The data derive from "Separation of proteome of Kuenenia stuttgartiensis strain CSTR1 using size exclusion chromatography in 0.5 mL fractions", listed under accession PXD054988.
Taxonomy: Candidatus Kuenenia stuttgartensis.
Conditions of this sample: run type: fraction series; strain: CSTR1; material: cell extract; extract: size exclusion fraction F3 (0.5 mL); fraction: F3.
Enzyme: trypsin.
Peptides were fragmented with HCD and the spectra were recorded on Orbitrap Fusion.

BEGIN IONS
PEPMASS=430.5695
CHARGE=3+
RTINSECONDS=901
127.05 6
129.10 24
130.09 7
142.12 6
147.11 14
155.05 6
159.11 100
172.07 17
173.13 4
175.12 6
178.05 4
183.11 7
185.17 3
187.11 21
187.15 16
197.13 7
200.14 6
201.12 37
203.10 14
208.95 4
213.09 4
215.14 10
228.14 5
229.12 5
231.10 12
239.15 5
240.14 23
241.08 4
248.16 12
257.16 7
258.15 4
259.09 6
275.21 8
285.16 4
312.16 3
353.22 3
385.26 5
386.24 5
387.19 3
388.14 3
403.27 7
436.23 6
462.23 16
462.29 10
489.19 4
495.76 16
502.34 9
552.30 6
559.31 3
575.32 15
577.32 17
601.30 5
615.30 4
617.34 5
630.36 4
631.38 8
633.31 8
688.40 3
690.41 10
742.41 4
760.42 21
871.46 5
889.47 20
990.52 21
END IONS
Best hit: SVITEEEVQKK, 99%
Elemental formula: C55H96N14O21
Precursor error: -0.6 ppm
Explained intensity: 67%
Cleavages seen: 9 of 10
Neutral mass: 1288.687 Da
Residues the ladder does not order: S1-V2
Fragment assignments:
m/z 129.10: y1-H2O
m/z 130.09: y1-NH3
m/z 147.11: y1
m/z 159.11: a2
m/z 187.11: b2
m/z 187.15: internal IT-CO
m/z 197.13: internal IT-H2O
m/z 200.14: internal VQ-CO
m/z 201.12: internal EV-CO
m/z 203.10: internal TE-CO
m/z 213.09: internal TE-H2O
m/z 215.14: internal IT
m/z 228.14: internal VQ
m/z 229.12: internal EV
m/z 231.10: internal TE
m/z 241.08: internal EE-H2O
m/z 257.16: internal QK
m/z 259.09: internal EE
m/z 275.21: y2
m/z 385.26: y3-H2O
m/z 386.24: y3-NH3
m/z 388.14: internal EEE
m/z 403.27: y3
m/z 436.23: y7-H2O(2+)
m/z 489.19: internal TEEE
m/z 495.76: y8(2+)
m/z 502.34: y4
m/z 552.30: y9(2+)
m/z 631.38: y5
m/z 742.41: y6-H2O
m/z 760.42: y6
m/z 871.46: y7-H2O
m/z 889.47: y7
m/z 990.52: y8